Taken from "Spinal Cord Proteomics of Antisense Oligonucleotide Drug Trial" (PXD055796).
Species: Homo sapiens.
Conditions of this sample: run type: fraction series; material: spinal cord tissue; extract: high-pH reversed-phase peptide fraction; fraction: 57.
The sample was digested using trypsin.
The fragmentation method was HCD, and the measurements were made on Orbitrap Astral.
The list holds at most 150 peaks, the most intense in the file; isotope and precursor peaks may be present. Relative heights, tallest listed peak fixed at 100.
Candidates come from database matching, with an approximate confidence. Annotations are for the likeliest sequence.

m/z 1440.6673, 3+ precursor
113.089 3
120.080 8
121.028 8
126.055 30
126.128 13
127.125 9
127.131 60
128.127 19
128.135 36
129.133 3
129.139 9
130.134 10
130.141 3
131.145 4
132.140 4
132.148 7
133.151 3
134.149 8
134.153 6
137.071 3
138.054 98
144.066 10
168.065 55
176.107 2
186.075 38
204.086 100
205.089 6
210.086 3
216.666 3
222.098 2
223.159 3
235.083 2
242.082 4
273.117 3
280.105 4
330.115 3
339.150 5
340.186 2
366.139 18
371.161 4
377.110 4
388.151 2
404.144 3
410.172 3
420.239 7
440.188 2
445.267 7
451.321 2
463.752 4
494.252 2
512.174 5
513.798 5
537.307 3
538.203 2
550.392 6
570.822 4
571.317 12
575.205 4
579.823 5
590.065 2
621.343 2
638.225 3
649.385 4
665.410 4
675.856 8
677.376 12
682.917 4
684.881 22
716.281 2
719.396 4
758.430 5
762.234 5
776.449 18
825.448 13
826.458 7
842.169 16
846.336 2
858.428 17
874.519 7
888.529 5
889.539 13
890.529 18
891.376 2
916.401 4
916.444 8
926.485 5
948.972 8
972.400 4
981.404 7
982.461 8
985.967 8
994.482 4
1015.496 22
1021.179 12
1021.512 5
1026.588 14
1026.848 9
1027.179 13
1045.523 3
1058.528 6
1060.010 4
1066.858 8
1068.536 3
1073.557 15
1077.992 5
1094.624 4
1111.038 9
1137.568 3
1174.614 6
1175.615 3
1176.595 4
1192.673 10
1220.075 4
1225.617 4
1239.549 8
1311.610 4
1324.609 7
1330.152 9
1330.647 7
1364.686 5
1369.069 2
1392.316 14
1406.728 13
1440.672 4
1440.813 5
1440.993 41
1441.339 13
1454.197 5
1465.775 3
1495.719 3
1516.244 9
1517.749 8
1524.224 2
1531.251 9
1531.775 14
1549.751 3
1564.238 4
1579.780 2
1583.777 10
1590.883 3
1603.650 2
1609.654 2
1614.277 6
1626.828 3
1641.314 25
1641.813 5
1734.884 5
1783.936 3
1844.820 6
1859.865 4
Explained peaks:
m/z 204.09: HexNAc oxonium
m/z 138.05: HexNAc fragment oxonium
m/z 127.13: reporter ion
m/z 168.07: HexNAc-2H2O oxonium
m/z 186.08: HexNAc-H2O oxonium
m/z 128.14: reporter ion
m/z 1641.31: Y1 2+
m/z 684.88: b10 2+
m/z 128.13: reporter ion
m/z 776.45: b5
m/z 366.14: HexHexNAc oxonium
m/z 858.43: b13-H2O 2+
m/z 1073.56: y6
m/z 1026.59: b7
m/z 889.54: b6
m/z 1027.18: Y0 3+ M+1
m/z 825.45: y4
m/z 126.13: reporter ion
m/z 677.38: b4
m/z 130.13: reporter ion
m/z 144.07: HexNAc fragment oxonium
m/z 1330.15: y21 2+
m/z 1026.85: Y0 3+
m/z 129.14: reporter ion
m/z 127.13: reporter ion
m/z 134.15: reporter ion
m/z 120.08: imm. F
m/z 826.46: y4 M+1
m/z 420.24: b1
m/z 132.15: reporter ion
m/z 1330.65: y21 2+ M+1
m/z 1174.61: y7
m/z 205.09: HexNAc oxonium M+1
m/z 134.15: reporter ion
m/z 550.39: y2
m/z 1641.81: Y1 2+ M+1
m/z 513.80: b7 2+
m/z 926.49: y5
m/z 758.43: b5-H2O
m/z 131.15: reporter ion
m/z 463.75: y5 2+
m/z 570.82: b8 2+
m/z 649.39: a4
m/z 377.11: int(TC[Carbamidomethyl]D)
m/z 132.14: reporter ion
m/z 1440.67: precursor 3+
m/z 994.48: b16-H2O 2+
m/z 665.41: y3
m/z 1175.62: y7 M+1
m/z 273.12: int(NGT)
m/z 129.13: reporter ion
m/z 133.15: reporter ion
m/z 130.14: reporter ion
Best match: [TMTpro]-DGSIVIHNLDYSDNGTFTC[Carbamidomethyl]DVK[TMTpro], glycosylated (about 1241 Da of glycan, composition uncertain) [90%]